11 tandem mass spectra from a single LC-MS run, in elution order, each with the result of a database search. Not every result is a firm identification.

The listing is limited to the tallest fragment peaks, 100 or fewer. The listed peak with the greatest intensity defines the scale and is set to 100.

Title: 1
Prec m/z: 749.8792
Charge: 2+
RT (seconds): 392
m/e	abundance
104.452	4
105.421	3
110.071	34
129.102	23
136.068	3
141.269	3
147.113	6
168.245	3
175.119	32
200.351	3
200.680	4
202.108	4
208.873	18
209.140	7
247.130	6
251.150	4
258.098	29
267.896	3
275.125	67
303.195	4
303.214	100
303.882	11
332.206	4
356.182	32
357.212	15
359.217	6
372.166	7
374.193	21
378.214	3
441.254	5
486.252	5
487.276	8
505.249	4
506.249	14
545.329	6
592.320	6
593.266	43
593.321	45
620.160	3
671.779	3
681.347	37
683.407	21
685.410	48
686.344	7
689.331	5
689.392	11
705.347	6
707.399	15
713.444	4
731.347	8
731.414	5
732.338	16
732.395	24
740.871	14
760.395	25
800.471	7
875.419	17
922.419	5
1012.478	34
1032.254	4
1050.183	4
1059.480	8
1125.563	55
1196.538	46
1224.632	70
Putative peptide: HHVLHDQ[Deamidated]NVDKR (favoured, 70%) / HHVLHDQN[Deamidated]VDKR (outside chance, 30%)
Precursor neutral mass: 1497.744 Da
Fragment matches, taking the likeliest candidate: y1 (175.12) | y2 (303.21) | y6 (760.40) | y7 (875.42) | y8 (1012.48) | y9 (1125.56) | y10 (1224.63) | y11++ (681.35) | b2 (275.13) | b3 (374.19) | b4 (487.28) | b10 (1196.54) | b3-H2O (356.18) | a2 (247.13) | precursor-H2O++ (740.87) | int LH (251.15) | imm. H (110.07)

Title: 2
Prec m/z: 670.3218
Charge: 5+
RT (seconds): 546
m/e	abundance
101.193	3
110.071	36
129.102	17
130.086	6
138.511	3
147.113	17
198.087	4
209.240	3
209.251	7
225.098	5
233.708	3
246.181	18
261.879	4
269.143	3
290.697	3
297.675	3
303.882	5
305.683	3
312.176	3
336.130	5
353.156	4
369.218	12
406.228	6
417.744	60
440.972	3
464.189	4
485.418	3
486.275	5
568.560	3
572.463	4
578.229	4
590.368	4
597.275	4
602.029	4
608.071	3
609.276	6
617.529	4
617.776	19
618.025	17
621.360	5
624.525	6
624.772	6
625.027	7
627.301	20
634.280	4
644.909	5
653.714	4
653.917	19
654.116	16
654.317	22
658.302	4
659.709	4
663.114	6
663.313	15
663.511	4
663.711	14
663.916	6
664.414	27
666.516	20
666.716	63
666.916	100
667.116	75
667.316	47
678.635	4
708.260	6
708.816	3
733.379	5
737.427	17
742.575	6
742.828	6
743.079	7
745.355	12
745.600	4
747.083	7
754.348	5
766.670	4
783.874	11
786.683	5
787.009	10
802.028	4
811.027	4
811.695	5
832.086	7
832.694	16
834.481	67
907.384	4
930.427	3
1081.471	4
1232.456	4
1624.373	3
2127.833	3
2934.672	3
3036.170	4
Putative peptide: QSHQDEETGHGQRGSIKEM[Oxidation]SHHPPGHTVVK as its M+1 isotope (uncertain, 55%)
Precursor neutral mass: 3346.573 Da (M+1 peak)
Fragment matches: y1 (147.11) | y2 (246.18) | y7 (737.43) | y7++ (369.22) | y8 (834.48) | y8++ (417.74) | y9++ (486.28) | y20+++ (733.38) | b3 (353.16) | y1-H2O (129.10) | y1-NH3 (130.09) | y6-NH3++ (312.18) | b2-H2O (198.09) | b3-NH3 (336.13) | b4-NH3 (464.19) | b5-H2O (578.23) | b6-NH3 (708.26) | precursor-H2O^5 (666.52) | precursor-NH3^5 (666.72) | imm. H (110.07) | precursor-NH3^5 iso1 (666.92) | precursor-NH3^5 iso2 (667.12) | precursor-NH3^5 iso3 (667.32)

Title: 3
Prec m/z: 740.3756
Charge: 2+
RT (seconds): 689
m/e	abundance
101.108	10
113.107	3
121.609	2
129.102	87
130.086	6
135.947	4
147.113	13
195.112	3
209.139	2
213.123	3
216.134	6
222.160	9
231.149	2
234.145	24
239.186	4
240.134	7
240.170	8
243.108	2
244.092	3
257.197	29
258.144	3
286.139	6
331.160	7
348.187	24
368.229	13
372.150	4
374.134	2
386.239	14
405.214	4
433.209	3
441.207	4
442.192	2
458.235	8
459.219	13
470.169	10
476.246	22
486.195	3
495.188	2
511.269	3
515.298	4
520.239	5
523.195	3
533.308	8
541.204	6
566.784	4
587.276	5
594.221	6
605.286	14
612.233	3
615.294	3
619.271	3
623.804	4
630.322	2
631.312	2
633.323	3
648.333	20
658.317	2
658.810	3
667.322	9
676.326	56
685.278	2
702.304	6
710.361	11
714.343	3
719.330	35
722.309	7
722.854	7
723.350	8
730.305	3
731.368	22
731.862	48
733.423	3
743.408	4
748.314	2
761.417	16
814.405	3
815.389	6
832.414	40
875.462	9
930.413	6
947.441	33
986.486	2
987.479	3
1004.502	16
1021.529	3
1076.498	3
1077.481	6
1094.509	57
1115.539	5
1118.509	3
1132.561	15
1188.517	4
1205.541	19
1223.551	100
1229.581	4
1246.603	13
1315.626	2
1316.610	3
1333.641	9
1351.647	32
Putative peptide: KKEFDINQ[Deamidated]QNSK (secure, 99%)
Chemical formula: C63H102N18O23
Calculated monoisotopic mass: 1478.7365 Da
Precursor error: +0.1 ppm
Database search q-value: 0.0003
Precursor neutral mass: 1478.737 Da
Order not fixed by the main ion series: none
Fragment matches: y1 (147.11) | y2 (234.15) | y3 (348.19) | y4 (476.25) | y5 (605.29) | y6 (719.33) | y7 (832.41) | y8 (947.44) | y9 (1094.51) | y10 (1223.55) | y11 (1351.65) | y11++ (676.33) | b2 (257.20) | b3 (386.24) | b4 (533.31) | b5 (648.33) | b6 (761.42) | b7 (875.46) | b8 (1004.50) | b9 (1132.56) | b9++ (566.78) | b10 (1246.60) | b10++ (623.80) | b11 (1333.64) | b11++ (667.32) | y1-H2O (129.10) | y1-NH3 (130.09) | y2-H2O (216.13) | y3-NH3 (331.16) | y4-H2O (458.24) | y4-NH3 (459.22) | y5-H2O (587.28) | y6-NH3 (702.30) | y7-H2O (814.41) | y7-NH3 (815.39) | y8-NH3 (930.41) | y9-H2O (1076.50) | y9-NH3 (1077.48) | y10-H2O (1205.54) | b2-H2O (239.19) | b2-NH3 (240.17) | b3-H2O (368.23) | b4-H2O (515.30) | b5-H2O (630.32) | b5-NH3 (631.31) | b6-H2O (743.41) | b8-H2O (986.49) | b8-NH3 (987.48) | b9-NH3 (1115.54) | b10-NH3 (1229.58) | b10-NH3++ (615.29) | b11-H2O (1315.63) | b11-NH3 (1316.61) | b11-H2O++ (658.32) | b11-NH3++ (658.81) | a1 (101.11) | a6 (733.42) | precursor-H2O++ (731.37) | precursor-NH3++ (731.86) | int KE-H2O (240.13) | int QN (243.11) | int NQ[Deamidated] (244.09) | int KE (258.14) | int NQ[Deamidated]Q (372.15) | int KEF (405.21) | int NQ[Deamidated]QN (486.20) | int KEFD (520.24)

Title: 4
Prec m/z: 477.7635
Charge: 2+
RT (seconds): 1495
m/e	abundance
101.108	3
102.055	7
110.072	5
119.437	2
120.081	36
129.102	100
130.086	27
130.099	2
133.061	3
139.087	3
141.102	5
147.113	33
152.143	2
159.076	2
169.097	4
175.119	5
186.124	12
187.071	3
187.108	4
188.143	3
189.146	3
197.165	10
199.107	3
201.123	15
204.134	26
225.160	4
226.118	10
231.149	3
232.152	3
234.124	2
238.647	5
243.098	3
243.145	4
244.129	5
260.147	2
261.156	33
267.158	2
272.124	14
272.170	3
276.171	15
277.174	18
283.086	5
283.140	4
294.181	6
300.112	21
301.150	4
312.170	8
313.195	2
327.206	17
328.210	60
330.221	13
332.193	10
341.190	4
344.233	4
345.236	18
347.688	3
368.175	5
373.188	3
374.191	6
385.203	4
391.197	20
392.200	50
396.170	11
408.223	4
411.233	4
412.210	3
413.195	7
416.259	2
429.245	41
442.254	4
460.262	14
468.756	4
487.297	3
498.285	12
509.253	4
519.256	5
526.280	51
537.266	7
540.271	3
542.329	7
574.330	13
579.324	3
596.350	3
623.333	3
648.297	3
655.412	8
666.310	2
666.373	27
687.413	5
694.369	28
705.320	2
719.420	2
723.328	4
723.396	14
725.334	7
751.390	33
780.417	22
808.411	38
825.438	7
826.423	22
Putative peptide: C[Pyro-carbamidomethyl]RILPAGGK (favoured, 75%)
Precursor neutral mass: 953.512 Da
Fragment matches: y1 (147.11) | y2 (204.13) | y3 (261.16) | y4 (332.19) | y5 (429.25) | y6 (542.33) | y7 (655.41) | y7++ (328.21) | b2 (300.11) | b3 (413.20) | b4 (526.28) | b5 (623.33) | b5++ (312.17) | b6 (694.37) | b6++ (347.69) | b7 (751.39) | b8 (808.41) | y1-H2O (129.10) | y1-NH3 (130.09) | y2-H2O (186.12) | y2-NH3 (187.11) | y3-H2O (243.15) | y3-NH3 (244.13) | b2-NH3 (283.09) | b3-NH3 (396.17) | b4-NH3 (509.25) | a3 (385.20) | a4 (498.29) | a6 (666.37) | a7 (723.40) | a8 (780.42) | precursor-H2O++ (468.76) | int PA-CO (141.10) | int PA (169.10) | int PAG (226.12) | int PAGG (283.14) | imm. K (101.11)

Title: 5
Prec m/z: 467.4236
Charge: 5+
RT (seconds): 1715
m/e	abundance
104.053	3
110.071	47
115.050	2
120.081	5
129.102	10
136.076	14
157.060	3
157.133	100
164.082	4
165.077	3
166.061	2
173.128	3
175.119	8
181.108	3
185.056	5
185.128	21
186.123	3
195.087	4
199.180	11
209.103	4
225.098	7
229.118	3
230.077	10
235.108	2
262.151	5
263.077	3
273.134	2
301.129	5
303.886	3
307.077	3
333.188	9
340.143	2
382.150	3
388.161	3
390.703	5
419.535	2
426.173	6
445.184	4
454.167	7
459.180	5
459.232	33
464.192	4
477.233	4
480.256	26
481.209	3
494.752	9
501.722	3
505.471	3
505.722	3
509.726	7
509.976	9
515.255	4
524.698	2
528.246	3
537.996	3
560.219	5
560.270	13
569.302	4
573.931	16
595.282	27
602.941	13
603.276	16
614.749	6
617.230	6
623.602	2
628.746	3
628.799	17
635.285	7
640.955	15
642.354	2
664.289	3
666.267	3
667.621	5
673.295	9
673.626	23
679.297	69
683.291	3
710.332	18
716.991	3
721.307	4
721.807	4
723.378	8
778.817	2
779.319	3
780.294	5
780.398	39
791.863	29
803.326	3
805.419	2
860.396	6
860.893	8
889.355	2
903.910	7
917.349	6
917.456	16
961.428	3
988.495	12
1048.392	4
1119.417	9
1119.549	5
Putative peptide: ALLNN[Deamidated]SHYYHMAHGKDFASR (favoured, 70%) / ALLN[Deamidated]NSHYYHMAHGKDFASR (outside chance, 25%)
Precursor neutral mass: 2332.082 Da
Fragment matches, taking the likeliest candidate: y1 (175.12) | y2 (262.15) | y3 (333.19) | y4 (480.26) | y5 (595.28) | y6 (723.38) | y7 (780.40) | y7++ (390.70) | y8 (917.46) | y8++ (459.23) | y9 (988.50) | y9++ (494.75) | y10++ (560.27) | y11++ (628.80) | y11+++ (419.54) | y12++ (710.33) | y13++ (791.86) | y13+++ (528.25) | y14++ (860.40) | y14+++ (573.93) | y15++ (903.91) | y15+++ (602.94) | y16++ (961.43) | y17+++ (679.30) | y18+++ (716.99) | b2 (185.13) | a2 (157.13) | int AH-CO (181.11) | int GK (186.12) | int HG (195.09) | int AH (209.10) | int SH (225.10) | int NN[Deamidated] (230.08) | int HY-CO (273.13) | int HY (301.13) | int HMA (340.14) | int SHY (388.16) | int NN[Deamidated]SH (454.17) | int HYY (464.19) | imm. M (104.05) | imm. H (110.07) | imm. F (120.08) | imm. Y (136.08) | y15+++ iso1 (603.28) | y14++ iso1 (860.89)

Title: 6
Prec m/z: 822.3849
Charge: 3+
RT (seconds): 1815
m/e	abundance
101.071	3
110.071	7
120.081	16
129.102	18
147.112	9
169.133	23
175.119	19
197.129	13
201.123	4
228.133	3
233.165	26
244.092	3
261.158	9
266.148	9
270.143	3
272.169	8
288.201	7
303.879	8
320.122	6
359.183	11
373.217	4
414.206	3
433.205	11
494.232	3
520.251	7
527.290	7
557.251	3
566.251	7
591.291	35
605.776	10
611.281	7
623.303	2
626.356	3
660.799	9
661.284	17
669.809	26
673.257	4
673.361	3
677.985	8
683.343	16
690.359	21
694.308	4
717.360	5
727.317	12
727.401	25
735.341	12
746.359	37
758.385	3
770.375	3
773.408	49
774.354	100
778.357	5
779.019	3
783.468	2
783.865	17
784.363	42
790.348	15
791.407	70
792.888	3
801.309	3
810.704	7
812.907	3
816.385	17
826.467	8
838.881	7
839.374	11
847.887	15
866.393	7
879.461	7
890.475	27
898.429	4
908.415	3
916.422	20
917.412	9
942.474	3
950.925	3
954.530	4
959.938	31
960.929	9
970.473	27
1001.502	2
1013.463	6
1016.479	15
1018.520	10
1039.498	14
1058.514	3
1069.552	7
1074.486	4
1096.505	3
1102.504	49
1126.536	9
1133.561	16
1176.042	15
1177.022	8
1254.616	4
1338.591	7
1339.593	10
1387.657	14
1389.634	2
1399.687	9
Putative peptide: IFGDLSHQLDQPGHSDEQRER as its M+1 isotope (probable, 90%)
Chemical formula: C103H158N34O37
Calculated monoisotopic mass: 2463.1527 Da
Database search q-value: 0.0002
Precursor neutral mass: 2464.133 Da (M+1 peak)
Order not fixed by the main ion series: G3-D4, G13-D16, E17-E20
Fragment matches: y1 (175.12) | y5 (717.36) | y5++ (359.18) | y9++ (557.25) | y10++ (605.78) | y11 (1338.59) | y11++ (669.81) | y12++ (727.32) | y13++ (783.87) | y14++ (847.89) | y15++ (916.42) | y16++ (959.94) | y17++ (1016.48) | y19++ (1102.50) | y19+++ (735.34) | y20++ (1176.04) | y20+++ (784.36) | b2 (261.16) | b4 (433.21) | b7 (770.38) | b8 (898.43) | b10 (1126.54) | b11 (1254.62) | y11-H2O++ (660.80) | y11-NH3++ (661.28) | y14-H2O++ (838.88) | y14-NH3++ (839.37) | y16-H2O++ (950.93) | a2 (233.17) | precursor-NH3+++ (816.39) | int FGD (320.12) | int EQR (414.21) | int HQLD (494.23) | imm. Q (101.07) | imm. H (110.07) | imm. F (120.08) | y11 iso1 (1339.59)

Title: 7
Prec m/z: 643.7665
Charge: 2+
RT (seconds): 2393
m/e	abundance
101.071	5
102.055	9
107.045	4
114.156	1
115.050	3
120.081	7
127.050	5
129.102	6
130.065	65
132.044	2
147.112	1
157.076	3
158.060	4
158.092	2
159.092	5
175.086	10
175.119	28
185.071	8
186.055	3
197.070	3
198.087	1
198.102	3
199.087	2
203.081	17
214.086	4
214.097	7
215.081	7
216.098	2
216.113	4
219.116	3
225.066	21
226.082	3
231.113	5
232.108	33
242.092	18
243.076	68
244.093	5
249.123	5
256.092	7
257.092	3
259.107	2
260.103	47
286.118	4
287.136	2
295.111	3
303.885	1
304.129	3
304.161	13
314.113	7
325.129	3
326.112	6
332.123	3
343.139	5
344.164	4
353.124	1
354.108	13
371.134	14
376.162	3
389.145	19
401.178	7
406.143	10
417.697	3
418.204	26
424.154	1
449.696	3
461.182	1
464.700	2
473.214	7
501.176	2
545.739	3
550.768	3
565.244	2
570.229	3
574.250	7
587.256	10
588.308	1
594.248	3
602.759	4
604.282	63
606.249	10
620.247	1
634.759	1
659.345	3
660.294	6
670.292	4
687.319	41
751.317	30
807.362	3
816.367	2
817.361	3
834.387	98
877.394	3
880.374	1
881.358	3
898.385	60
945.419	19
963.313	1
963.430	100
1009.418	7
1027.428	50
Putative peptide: GW[Oxidation]EFM[Oxidation]WNER (favoured, 75%)
Precursor neutral mass: 1285.518 Da
Fragment matches: y1 (175.12) | y2 (304.16) | y3 (418.20) | y4 (604.28) | y5 (751.32) | y5++ (376.16) | y6 (898.39) | y6++ (449.70) | y7 (1027.43) | b2 (260.10) | b3 (389.15) | y1-NH3 (158.09) | y2-NH3 (287.14) | y3-NH3 (401.18) | y4-NH3 (587.26) | y5-CH4SO (687.32) | y5-CH4SO++ (344.16) | y6-CH4SO (834.39) | y6-H2O (880.37) | y6-NH3 (881.36) | y6-CH4SO++ (417.70) | y7-CH4SO (963.43) | y7-H2O (1009.42) | y8-H2O++ (606.25) | b2-H2O (242.09) | b3-H2O (371.13) | a2 (232.11) | precursor-H2O++ (634.76) | int EFM[Oxidation]-H2O (406.14) | int EFM[Oxidation] (424.15) | imm. E (102.06) | imm. F (120.08) | imm. W (159.09)

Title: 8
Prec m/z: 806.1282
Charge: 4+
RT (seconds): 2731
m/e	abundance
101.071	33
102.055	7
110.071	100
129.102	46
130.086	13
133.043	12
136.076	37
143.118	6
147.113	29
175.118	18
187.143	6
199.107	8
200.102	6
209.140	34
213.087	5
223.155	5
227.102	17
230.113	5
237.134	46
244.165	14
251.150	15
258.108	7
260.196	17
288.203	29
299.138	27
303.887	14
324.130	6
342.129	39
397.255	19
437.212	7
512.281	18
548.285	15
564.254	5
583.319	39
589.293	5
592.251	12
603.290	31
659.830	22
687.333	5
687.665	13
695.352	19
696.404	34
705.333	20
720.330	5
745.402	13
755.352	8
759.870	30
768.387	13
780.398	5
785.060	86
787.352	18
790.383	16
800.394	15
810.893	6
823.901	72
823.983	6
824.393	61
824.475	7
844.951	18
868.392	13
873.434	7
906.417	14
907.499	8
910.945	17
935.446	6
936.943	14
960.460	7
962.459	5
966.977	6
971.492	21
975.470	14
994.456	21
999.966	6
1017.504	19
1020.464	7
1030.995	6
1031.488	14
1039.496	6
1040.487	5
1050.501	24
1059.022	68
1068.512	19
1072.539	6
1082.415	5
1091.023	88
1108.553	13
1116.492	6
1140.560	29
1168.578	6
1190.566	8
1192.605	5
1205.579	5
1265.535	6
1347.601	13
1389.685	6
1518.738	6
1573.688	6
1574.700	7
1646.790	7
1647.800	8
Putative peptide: YYQHLYSIHLAEQPEDC[Carbamidomethyl]TM[Oxidation]QLADHIK as its M+2 isotope (secure, 99%)
Chemical formula: C142H211N37O45S2
Calculated monoisotopic mass: 3218.4801 Da
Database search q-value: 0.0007
Precursor neutral mass: 3220.484 Da (M+2 peak)
Order not fixed by the main ion series: Y1-H4, S7-I8, P14-E15, M19-Q20
Fragment matches: y1 (147.11) | y2 (260.20) | y3 (397.26) | y4 (512.28) | y5 (583.32) | y6 (696.40) | y8 (971.49) | y9 (1072.54) | y11 (1347.60) | y13 (1573.69) | y13++ (787.35) | b4 (592.25) | b5 (705.33) | b6 (868.39) | b8 (1068.51) | b9 (1205.58) | b9++ (603.29) | b10++ (659.83) | b11 (1389.69) | b11++ (695.35) | b12 (1518.74) | b12++ (759.87) | b13 (1646.79) | b13++ (823.90) | b15++ (936.94) | b16++ (994.46) | y1-H2O (129.10) | y1-NH3 (130.09) | y8-CH4SO (907.50) | y10-CH4SO (1168.58) | y13-CH4SO++ (755.35) | b8-H2O (1050.50) | b18-NH3++ (1116.49) | a2 (299.14) | a4 (564.25) | int PE-CO (199.11) | int HL-CO (223.16) | int PE (227.10) | int EQ-CO (230.11) | int HL (251.15) | int EQ (258.11) | int ADH (324.13) | int PED (342.13) | int LADH (437.21) | imm. Q (101.07) | imm. E (102.06) | imm. H (110.07) | imm. C(cam) (133.04) | imm. Y (136.08) | y13 iso1 (1574.70) | b13 iso1 (1647.80)

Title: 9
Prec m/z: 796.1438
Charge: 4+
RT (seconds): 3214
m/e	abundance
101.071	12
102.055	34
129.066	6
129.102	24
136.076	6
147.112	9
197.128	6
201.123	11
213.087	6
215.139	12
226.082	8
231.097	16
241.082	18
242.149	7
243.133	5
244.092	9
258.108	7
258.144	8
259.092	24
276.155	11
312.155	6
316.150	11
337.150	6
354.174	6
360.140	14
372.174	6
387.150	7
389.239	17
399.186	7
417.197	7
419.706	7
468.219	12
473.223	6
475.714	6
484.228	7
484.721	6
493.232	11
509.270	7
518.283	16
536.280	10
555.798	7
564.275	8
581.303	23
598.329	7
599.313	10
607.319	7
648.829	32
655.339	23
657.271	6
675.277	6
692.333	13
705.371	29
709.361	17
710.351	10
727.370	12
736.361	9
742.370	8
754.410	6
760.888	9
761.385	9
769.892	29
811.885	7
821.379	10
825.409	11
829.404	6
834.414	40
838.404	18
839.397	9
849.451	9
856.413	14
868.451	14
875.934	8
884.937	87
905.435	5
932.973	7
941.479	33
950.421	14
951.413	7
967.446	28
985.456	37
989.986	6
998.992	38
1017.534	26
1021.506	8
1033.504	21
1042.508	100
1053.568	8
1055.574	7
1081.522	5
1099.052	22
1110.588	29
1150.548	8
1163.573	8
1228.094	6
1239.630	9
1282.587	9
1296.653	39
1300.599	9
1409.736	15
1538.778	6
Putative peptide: ENKNLQEEISDLTEQ[Deamidated]LGEGGKNVHELEK (secure, 99%)
Chemical formula: C133H217N37O53
Calculated monoisotopic mass: 3180.5422 Da
Precursor error: +1.2 ppm
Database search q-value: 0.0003
Precursor neutral mass: 3180.546 Da
Order not fixed by the main ion series: E1-N2, K3-L5, G20-K21
Fragment matches: y1 (147.11) | y2 (276.16) | y3 (389.24) | y4 (518.28) | y5 (655.34) | y6 (754.41) | y7 (868.45) | y9 (1053.57) | y10 (1110.59) | y10++ (555.80) | y11 (1239.63) | y12 (1296.65) | y12++ (648.83) | y13 (1409.74) | y13++ (705.37) | y14 (1538.78) | y14++ (769.89) | y15++ (834.41) | y16++ (884.94) | y17++ (941.48) | y18++ (998.99) | y19++ (1042.51) | y20++ (1099.05) | y21++ (1163.57) | y22++ (1228.09) | b2 (244.09) | b5 (599.31) | b6 (727.37) | b7 (856.41) | b8 (985.46) | b8++ (493.23) | b11 (1300.60) | y1-H2O (129.10) | y2-H2O (258.14) | y14-H2O++ (760.89) | y14-NH3++ (761.39) | y15-H2O++ (825.41) | y16-H2O++ (875.93) | y17-NH3++ (932.97) | y18-H2O++ (989.99) | y19-H2O++ (1033.50) | b2-H2O (226.08) | b3-H2O (354.17) | b4-H2O (468.22) | b5-H2O (581.30) | b6-H2O (709.36) | b6-NH3 (710.35) | b7-H2O (838.40) | b7-H2O++ (419.71) | b8-H2O (967.45) | b8-H2O++ (484.23) | b8-NH3++ (484.72) | b9-NH3 (1081.52) | b11-H2O (1282.59) | a1 (102.06) | int LT-H2O (197.13) | int IS (201.12) | int TE-H2O (213.09) | int LT (215.14) | int TE (231.10) | int EE-H2O (241.08) | int LQ (242.15) | int EI (243.13) | int QE (258.11) | int EE (259.09) | int ISD (316.15) | int TEQ[Deamidated] (360.14) | int EEI (372.17) | int QEE (387.15) | int SDLT (417.20) | int LTEQ[Deamidated] (473.22) | imm. Q (101.07)

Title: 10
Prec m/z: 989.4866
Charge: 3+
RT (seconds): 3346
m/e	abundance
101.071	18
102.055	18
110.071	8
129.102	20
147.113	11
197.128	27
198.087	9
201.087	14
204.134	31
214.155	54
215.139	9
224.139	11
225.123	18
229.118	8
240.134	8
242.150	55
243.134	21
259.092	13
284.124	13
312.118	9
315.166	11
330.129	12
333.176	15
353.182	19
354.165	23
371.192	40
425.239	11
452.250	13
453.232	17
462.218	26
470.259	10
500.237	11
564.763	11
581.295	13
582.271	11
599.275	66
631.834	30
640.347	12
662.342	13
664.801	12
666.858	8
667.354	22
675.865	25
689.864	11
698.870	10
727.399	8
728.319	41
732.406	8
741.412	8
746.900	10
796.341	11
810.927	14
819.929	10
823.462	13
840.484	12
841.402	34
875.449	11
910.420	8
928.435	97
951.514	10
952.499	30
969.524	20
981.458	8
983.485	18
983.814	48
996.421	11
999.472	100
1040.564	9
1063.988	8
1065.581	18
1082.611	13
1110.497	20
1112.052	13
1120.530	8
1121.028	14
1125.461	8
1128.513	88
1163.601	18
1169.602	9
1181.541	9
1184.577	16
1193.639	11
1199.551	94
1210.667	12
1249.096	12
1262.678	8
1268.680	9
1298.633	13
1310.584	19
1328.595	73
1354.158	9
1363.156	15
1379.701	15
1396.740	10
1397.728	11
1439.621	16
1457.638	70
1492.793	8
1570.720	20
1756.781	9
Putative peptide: QLEVEKLELQS[Formyl]ALEEAEASLEHEEGK (probable, 90%)
Chemical formula: C126H204N32O50
Calculated monoisotopic mass: 2965.4404 Da
Precursor error: -0.8 ppm
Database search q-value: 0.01
Precursor neutral mass: 2965.438 Da
Order not fixed by the main ion series: Q1-L2, E5-K6, S11-A12
Fragment matches: y1 (147.11) | y2 (204.13) | y3 (333.18) | y4 (462.22) | y5 (599.28) | y6 (728.32) | y7 (841.40) | y8 (928.44) | y9 (999.47) | y9++ (500.24) | y10 (1128.51) | y10++ (564.76) | y11 (1199.55) | y12 (1328.60) | y12++ (664.80) | y13 (1457.64) | y14 (1570.72) | y16 (1756.78) | y19++ (1063.99) | y20++ (1120.53) | y22++ (1249.10) | y23++ (1298.63) | y24++ (1363.16) | b2 (242.15) | b3 (371.19) | b4 (470.26) | b6 (727.40) | b7 (840.48) | b8 (969.52) | b9 (1082.61) | b10 (1210.67) | b12 (1396.74) | b12++ (698.87) | b14++ (819.93) | y1-H2O (129.10) | y3-H2O (315.17) | y8-H2O (910.42) | y9-H2O (981.46) | y10-H2O (1110.50) | y11-H2O (1181.54) | y12-H2O (1310.58) | y13-H2O (1439.62) | y24-H2O++ (1354.16) | b2-H2O (224.14) | b2-NH3 (225.12) | b3-H2O (353.18) | b3-NH3 (354.17) | b4-H2O (452.25) | b4-NH3 (453.23) | b5-H2O (581.30) | b5-NH3 (582.27) | b7-NH3 (823.46) | b8-H2O (951.51) | b8-NH3 (952.50) | b9-NH3 (1065.58) | b10-NH3 (1193.64) | b12-NH3 (1379.70) | b12-H2O++ (689.86) | b13-NH3 (1492.79) | b13-NH3++ (746.90) | b14-H2O++ (810.93) | b15-H2O++ (875.45) | a1 (101.07) | a2 (214.16) | precursor-H2O+++ (983.49) | precursor-NH3+++ (983.81) | int EA (201.09) | int LE-CO (215.14) | int EV (229.12) | int LE (243.13) | int EE (259.09) | int EEA-H2O (312.12) | int EEA (330.13) | imm. E (102.06) | imm. H (110.07) | y20++ iso1 (1121.03)

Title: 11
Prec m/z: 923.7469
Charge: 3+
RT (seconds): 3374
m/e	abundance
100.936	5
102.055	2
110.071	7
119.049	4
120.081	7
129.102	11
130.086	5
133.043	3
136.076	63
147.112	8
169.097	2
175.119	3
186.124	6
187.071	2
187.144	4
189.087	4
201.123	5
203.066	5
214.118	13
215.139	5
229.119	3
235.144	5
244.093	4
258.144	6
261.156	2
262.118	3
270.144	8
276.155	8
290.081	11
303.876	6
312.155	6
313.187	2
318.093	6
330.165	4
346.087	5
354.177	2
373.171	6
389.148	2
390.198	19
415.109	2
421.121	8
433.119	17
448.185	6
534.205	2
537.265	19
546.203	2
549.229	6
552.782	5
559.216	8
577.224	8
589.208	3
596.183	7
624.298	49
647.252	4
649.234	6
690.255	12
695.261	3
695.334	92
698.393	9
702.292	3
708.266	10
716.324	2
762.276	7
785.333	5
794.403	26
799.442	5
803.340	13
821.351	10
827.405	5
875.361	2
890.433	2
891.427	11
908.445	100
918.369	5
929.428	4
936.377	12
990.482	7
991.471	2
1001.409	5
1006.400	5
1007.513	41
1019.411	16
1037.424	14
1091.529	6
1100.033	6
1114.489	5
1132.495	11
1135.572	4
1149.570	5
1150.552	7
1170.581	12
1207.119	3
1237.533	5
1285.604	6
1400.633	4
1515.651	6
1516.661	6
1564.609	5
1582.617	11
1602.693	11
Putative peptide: TSVC[Carbamidomethyl]EM[Oxidation]LDTLSDDDYVNVASFNEK as its M+1 isotope (probable, 90%)
Chemical formula: C115H178N28O47S2
Calculated monoisotopic mass: 2767.1841 Da
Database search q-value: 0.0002
Precursor neutral mass: 2768.219 Da (M+1 peak)
Order not fixed by the main ion series: T1-S2, V3-C4, M6-L10
Fragment matches: y1 (147.11) | y2 (276.16) | y3 (390.20) | y4 (537.27) | y5 (624.30) | y6 (695.33) | y7 (794.40) | y8 (908.45) | y9 (1007.51) | y10 (1170.58) | y11 (1285.60) | y12 (1400.63) | y13 (1515.65) | y14 (1602.69) | b2 (189.09) | b4 (448.19) | b5 (577.22) | y1-H2O (129.10) | y1-NH3 (130.09) | y2-H2O (258.14) | y3-NH3 (373.17) | y8-H2O (890.43) | y8-NH3 (891.43) | y9-NH3 (990.48) | b3-H2O (270.14) | b5-H2O (559.22) | a5 (549.23) | int VN-CO (186.12) | int TL-CO (187.14) | int LS (201.12) | int SD (203.07) | int VN (214.12) | int TL (215.14) | int LD (229.12) | int NE (244.09) | int FN (262.12) | int C[Carbamidomethyl]E (290.08) | int LDT-H2O (312.16) | int VNV (313.19) | int SDD (318.09) | int LDT (330.17) | int DDD (346.09) | int VC[Carbamidomethyl]E (389.15) | int SDDD (433.12) | imm. E (102.06) | imm. F (120.08) | imm. C(cam) (133.04) | imm. Y (136.08) | y13 iso1 (1516.66)

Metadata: Sample: Homo sapiens. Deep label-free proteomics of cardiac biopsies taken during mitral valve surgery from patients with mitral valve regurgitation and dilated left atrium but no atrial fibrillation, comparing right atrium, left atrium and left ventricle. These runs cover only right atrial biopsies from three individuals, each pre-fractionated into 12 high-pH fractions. Conditions of this sample: material: right atrium biopsy; clinical group: mitral valve regurgitation; fraction: 12. The peptides come from proteins digested with trypsin. Instrument = Q Exactive; fragmentation = HCD.